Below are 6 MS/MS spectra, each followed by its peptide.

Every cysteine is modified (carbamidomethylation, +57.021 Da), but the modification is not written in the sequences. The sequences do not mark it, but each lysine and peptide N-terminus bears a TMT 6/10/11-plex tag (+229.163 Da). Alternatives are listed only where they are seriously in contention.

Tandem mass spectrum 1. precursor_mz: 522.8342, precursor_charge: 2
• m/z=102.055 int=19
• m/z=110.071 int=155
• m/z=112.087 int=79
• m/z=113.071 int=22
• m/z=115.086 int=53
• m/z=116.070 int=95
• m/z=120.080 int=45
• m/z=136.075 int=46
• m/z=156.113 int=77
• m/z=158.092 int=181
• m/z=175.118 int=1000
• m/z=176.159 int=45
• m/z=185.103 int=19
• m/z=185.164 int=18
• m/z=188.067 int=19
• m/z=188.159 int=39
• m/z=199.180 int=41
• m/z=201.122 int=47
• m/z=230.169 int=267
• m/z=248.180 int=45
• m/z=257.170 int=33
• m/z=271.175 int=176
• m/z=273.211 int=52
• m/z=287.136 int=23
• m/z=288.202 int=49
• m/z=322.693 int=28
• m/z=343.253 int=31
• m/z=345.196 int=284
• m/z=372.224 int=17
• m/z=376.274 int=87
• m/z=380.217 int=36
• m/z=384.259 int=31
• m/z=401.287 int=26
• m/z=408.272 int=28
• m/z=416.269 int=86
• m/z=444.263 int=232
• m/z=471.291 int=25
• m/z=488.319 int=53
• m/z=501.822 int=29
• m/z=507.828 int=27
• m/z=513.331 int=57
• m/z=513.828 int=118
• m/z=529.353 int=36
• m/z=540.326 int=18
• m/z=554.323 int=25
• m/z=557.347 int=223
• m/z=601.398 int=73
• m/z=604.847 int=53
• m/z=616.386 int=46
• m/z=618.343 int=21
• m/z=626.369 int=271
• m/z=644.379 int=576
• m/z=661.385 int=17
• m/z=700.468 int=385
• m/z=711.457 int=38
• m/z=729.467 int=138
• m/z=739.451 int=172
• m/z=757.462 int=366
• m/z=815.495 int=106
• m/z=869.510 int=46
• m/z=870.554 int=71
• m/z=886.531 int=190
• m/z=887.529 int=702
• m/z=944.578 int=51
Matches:
1. DVISLLR	99%
Elemental formula: C44[13C]4H86N11[15N]O13
Intensity explained: 67%
Bonds covered: 6 of 6
Fragment matches:
ion	m/z
immonium R-17	112.087
y1-17	158.092
y1	175.118
internal-IS	201.122
intact tag	230.169
y2-17	271.175
y2	288.202
b1	345.196
y3-17	384.259
y3	401.287
a2	416.269
b2	444.263
y4-17	471.291
y4	488.319
prec-18^2	513.828
a3	529.353
b3	557.347
y5	601.398
a4	616.386
b4-18	626.369
b4	644.379
y6	700.468
a5	729.467
b5-18	739.451
b5	757.462
b6	870.554

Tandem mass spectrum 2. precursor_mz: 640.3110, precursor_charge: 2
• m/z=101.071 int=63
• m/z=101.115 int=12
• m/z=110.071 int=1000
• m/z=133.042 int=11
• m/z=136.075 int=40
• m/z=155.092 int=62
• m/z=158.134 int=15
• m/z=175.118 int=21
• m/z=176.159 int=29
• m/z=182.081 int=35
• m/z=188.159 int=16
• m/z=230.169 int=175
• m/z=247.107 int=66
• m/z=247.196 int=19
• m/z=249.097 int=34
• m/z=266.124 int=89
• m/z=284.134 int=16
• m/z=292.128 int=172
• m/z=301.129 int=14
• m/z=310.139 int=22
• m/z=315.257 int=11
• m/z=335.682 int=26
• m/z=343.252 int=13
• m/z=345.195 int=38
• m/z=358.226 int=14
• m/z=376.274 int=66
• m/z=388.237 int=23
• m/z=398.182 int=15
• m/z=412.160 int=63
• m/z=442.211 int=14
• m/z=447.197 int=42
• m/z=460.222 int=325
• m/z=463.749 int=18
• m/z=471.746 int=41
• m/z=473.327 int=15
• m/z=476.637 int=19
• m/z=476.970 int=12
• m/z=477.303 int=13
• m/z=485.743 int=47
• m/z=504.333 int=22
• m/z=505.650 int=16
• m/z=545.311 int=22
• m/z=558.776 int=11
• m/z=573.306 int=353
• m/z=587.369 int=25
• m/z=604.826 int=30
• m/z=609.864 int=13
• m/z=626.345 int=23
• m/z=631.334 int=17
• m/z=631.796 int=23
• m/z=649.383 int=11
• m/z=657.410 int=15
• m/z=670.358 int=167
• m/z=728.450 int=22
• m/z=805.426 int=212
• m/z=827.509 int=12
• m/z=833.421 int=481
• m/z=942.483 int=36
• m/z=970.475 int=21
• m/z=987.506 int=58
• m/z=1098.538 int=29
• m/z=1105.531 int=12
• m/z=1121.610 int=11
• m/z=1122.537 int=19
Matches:
1. DDLPYHQY	99%
Elemental formula: C56[13C]4H83N12[15N]O18
Intensity explained: 78%
Bonds covered: 7 of 7
Fragment matches:
ion	m/z
immonium Q	101.071
immonium H	110.071
immonium Y	136.075
y1	182.081
intact tag	230.169
internal-HQ	266.124
y2-18	292.128
internal-YH	301.129
y2	310.139
b1	345.195
internal-PYH	398.182
b2-18	442.211
y3	447.197
b2	460.222
b6^2	485.743
a3	545.311
b3	573.306
prec-17^2	631.796
b4	670.358
a5	805.426
b5	833.421
a6	942.483
b6	970.475
b7	1098.538

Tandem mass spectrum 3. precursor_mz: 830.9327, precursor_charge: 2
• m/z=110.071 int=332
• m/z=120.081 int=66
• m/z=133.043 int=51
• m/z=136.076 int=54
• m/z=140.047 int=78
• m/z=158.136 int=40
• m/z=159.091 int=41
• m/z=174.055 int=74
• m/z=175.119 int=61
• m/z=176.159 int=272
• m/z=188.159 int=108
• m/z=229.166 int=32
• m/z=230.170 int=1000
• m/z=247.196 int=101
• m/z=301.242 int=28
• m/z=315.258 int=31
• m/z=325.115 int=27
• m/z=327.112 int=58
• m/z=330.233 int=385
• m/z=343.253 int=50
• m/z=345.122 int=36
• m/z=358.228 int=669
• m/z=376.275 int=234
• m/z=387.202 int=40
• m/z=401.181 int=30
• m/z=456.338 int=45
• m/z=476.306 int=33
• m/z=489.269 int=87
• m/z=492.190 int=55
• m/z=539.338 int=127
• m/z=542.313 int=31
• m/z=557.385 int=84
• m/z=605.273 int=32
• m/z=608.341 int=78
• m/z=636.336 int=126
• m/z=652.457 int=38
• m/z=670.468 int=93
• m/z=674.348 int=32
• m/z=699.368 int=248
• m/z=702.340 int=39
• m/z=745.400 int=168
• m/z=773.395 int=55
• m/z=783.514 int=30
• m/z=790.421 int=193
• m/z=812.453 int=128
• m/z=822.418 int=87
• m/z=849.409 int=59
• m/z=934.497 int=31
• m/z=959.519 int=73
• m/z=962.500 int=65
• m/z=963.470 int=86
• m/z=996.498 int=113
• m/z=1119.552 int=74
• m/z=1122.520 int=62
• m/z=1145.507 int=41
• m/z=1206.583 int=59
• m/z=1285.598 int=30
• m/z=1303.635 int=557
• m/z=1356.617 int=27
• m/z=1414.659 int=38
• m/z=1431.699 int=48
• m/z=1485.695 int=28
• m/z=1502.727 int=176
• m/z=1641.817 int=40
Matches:
1. QPSCFLCYK	99%
Elemental formula: C69[13C]8H119N15[15N]2O19S2
Intensity explained: 59%
Bonds covered: 8 of 8
Fragment matches:
ion	m/z
immonium F	120.081
immonium C(cam)	133.043
immonium Y	136.076
intact tag	230.170
internal-PSC-18	327.112
a1	330.233
internal-PSC	345.122
b1	358.228
y1	376.275
internal-PSCF	492.190
y2	539.338
b3	542.313
internal-PSCFL	605.273
a4	674.348
y3	699.368
b4	702.340
y4	812.453
prec-17^2	822.418
b5	849.409
a6	934.497
y5	959.519
b6	962.500
y6	1119.552
b7	1122.520
y7	1206.583
b8	1285.598
y8	1303.635

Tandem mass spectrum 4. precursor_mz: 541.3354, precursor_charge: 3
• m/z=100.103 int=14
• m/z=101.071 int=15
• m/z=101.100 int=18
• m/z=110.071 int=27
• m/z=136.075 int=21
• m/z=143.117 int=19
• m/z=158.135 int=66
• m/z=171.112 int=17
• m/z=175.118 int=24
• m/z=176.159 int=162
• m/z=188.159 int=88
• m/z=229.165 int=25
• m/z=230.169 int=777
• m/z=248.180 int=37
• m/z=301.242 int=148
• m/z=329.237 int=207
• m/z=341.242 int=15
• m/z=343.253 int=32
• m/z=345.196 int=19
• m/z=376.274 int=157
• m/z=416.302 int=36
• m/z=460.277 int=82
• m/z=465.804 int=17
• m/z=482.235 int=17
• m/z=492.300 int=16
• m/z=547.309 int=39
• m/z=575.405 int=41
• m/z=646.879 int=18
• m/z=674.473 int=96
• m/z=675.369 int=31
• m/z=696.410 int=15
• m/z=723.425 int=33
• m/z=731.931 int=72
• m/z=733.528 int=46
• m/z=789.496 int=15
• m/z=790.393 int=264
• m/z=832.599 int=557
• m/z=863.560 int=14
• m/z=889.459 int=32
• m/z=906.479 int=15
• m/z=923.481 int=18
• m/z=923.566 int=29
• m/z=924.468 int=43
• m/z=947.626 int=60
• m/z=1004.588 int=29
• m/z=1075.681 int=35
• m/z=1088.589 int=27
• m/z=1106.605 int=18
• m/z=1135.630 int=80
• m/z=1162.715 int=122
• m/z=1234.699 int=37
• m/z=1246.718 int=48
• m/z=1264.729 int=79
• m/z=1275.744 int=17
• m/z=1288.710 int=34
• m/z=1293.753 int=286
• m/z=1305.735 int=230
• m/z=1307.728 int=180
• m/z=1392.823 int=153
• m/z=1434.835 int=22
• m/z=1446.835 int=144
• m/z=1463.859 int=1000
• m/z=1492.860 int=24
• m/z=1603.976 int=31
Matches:
1. VMSQDVKK	99%
Elemental formula: C63[13C]12H131N14[15N]3O19S
Intensity explained: 48%
Bonds covered: 7 of 7
Fragment matches:
ion	m/z
immonium Q	101.071
intact tag	230.169
a1	301.242
b1	329.237
y1	376.274
b2	460.277
y4-17^2	465.804
b3	547.309
b4	675.369
y2	733.528
b5	790.393
y3	832.599
b6	889.459
y4	947.626
y5	1075.681
y6	1162.715
b7	1246.718
y7-18	1275.744
y7	1293.753

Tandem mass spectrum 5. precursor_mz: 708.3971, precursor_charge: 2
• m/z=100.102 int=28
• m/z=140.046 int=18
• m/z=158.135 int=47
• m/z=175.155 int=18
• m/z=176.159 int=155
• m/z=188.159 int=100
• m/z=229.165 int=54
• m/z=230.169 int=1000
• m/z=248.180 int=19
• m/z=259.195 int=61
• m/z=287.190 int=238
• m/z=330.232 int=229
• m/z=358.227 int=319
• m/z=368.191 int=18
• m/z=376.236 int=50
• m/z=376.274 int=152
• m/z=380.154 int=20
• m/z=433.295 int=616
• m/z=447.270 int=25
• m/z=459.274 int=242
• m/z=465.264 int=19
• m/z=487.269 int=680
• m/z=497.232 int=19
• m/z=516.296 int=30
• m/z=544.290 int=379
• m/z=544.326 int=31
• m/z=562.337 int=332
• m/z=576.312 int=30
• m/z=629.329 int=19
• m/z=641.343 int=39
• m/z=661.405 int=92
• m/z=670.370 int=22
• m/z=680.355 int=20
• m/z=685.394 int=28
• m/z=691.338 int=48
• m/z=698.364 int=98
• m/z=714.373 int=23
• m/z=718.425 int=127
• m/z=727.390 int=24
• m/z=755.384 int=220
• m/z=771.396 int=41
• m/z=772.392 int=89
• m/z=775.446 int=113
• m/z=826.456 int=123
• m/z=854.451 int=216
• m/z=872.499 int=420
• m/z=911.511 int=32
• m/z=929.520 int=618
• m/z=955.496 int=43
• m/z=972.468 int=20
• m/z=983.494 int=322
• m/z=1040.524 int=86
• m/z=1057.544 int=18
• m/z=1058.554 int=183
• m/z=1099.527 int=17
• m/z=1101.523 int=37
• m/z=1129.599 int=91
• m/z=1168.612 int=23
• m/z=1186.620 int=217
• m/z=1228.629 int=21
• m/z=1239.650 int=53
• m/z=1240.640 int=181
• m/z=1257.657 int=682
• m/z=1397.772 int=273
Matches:
1. GAEGPGGVEGK	99%
Elemental formula: C55[13C]8H104N14[15N]2O20
Intensity explained: 75%
Bonds covered: 10 of 10
Fragment matches:
ion	m/z
intact tag	230.169
a1	259.195
b1	287.190
a2	330.232
b2	358.227
y1	376.274
y2	433.295
a3	459.274
y8^2	465.264
b3	487.269
internal-PGGVEG	497.232
a4	516.296
b4	544.290
y3-18	544.326
y3	562.337
b5	641.343
y4	661.405
a6	670.370
b6-18	680.355
b6	698.364
y5	718.425
a7	727.390
b7	755.384
y6	775.446
a8	826.456
b8	854.451
y7	872.499
y8-18	911.511
y8	929.520
a9	955.496
b9	983.494
b10	1040.524
y9	1058.554
y10	1129.599

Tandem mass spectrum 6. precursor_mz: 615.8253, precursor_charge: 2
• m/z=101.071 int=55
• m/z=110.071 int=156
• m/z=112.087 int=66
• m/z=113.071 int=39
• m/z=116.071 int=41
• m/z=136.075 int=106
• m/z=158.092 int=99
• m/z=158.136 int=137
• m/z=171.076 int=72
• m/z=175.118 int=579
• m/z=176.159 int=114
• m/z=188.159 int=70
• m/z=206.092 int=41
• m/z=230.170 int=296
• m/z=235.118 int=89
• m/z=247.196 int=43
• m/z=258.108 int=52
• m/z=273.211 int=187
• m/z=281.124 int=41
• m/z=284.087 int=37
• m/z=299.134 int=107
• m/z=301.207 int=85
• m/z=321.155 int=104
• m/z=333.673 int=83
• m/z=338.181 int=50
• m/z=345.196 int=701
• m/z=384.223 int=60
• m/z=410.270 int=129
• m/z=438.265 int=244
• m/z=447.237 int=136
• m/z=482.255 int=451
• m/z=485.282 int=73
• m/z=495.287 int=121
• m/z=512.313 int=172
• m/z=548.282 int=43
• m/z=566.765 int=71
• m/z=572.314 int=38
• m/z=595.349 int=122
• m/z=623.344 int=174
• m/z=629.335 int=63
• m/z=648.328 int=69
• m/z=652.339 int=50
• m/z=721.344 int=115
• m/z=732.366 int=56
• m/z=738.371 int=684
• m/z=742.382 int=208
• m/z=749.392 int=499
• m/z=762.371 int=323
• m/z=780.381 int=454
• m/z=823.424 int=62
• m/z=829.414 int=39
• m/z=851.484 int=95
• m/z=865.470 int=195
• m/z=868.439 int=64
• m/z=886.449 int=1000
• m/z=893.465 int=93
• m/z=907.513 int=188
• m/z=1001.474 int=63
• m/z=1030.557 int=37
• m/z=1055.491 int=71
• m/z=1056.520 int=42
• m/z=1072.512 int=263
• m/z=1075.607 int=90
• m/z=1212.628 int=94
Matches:
1. DHPSNIYR	99%
Elemental formula: C51[13C]4H84N15[15N]O16
Intensity explained: 58%
Bonds covered: 7 of 7
Fragment matches:
ion	m/z
immonium H	110.071
immonium R-17	112.087
immonium Y	136.075
y1-17	158.092
y1	175.118
intact tag	230.170
internal-HP	235.118
internal-PSN-18	281.124
internal-PSN	299.134
y2-17	321.155
b4^2	333.673
y2	338.181
b1	345.196
b6^2	447.237
b2	482.255
y4-17	548.282
b4-18	648.328
y5	652.339
y6-17	732.366
y6	749.392
b5-18	762.371
b5	780.381
a6	865.470
y7-18	868.439
y7	886.449
b6	893.465
b7	1056.520

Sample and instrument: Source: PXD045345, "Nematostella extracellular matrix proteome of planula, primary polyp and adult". Origin (species): Nematostella vectensis. The peptides come from proteins digested with trypsin. MS used: Q Exactive.